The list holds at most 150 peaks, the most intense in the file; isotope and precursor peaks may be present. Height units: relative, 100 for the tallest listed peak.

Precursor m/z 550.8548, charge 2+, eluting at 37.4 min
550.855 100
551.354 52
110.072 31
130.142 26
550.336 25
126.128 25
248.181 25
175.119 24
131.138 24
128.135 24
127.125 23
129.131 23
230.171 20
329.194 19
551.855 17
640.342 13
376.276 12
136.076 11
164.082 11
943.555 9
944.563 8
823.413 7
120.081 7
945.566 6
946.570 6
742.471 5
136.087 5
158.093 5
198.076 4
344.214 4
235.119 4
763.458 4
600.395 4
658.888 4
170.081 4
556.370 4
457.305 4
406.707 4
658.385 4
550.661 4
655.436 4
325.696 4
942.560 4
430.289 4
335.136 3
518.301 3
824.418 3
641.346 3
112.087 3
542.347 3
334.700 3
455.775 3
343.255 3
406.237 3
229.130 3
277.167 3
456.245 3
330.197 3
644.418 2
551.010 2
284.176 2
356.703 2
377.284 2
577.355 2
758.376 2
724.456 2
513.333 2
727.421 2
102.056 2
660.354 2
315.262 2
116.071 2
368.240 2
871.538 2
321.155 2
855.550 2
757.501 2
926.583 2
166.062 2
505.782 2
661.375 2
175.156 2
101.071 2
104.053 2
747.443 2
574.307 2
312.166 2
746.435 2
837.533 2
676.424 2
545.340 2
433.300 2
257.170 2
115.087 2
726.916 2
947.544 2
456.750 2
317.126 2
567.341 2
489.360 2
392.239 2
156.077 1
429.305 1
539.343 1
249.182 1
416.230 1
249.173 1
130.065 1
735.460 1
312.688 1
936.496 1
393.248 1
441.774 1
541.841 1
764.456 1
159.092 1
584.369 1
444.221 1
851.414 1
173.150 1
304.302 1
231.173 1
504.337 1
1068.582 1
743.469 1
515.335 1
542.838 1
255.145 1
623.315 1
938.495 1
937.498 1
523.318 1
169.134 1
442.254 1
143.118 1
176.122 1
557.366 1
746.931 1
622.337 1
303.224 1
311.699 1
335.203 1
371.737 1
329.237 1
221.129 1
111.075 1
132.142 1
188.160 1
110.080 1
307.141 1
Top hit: [TMT6plex]-NIVVSLAR
How sure: 0.99
Modifications: a TMT 6/10/11-plex tag on the N-terminus
Elemental formula: C46[13C]4H90N13[15N]O13
Mass error: +3.1 ppm
Matched intensity: 51%
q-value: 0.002
Taxon: Rattus norvegicus
Residues the ladder does not order: none
Peak annotations: 175.119 y1, 545.340 y5, 644.418 y6, 757.501 y7, 344.214 b1, 457.305 b2, 556.370 b3, 655.436 b4, 742.471 b5, 855.550 b6, 926.583 b7, 158.093 y1-NH3, 229.130 y2-NH3, 539.343 b3-NH3, 724.456 b5-H2O, 837.533 b6-H2O, 429.305 a2, 541.841 p-H2O^2, 542.347 p-NH3^2, 550.855 p^2, 112.087 imm R-NH3, 230.171 tag ion, 126.128 tag reporter, 127.125 tag reporter, 128.135 tag reporter, 129.131 tag reporter, 130.142 tag reporter, 131.138 tag reporter, 132.142 tag reporter+i, 176.122 y1+i, 231.173 tag ion+i, 551.354 p^2+i, 551.855 p^2+2i, 743.469 b5+i

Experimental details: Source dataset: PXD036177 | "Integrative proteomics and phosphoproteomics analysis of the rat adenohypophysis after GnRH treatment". The sample analysed here came from Rattus norvegicus. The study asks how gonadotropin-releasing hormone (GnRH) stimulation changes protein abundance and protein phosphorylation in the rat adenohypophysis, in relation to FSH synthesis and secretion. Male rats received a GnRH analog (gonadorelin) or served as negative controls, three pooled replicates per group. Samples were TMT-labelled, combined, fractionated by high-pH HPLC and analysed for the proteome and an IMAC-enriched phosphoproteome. Sample conditions: material: adenohypophysis; multiplexed conditions: negative control and GnRH (gonadorelin) treated. Proteins were proteolysed with trypsin. Acquisition details: instrument Q Exactive HF, fragmentation HCD.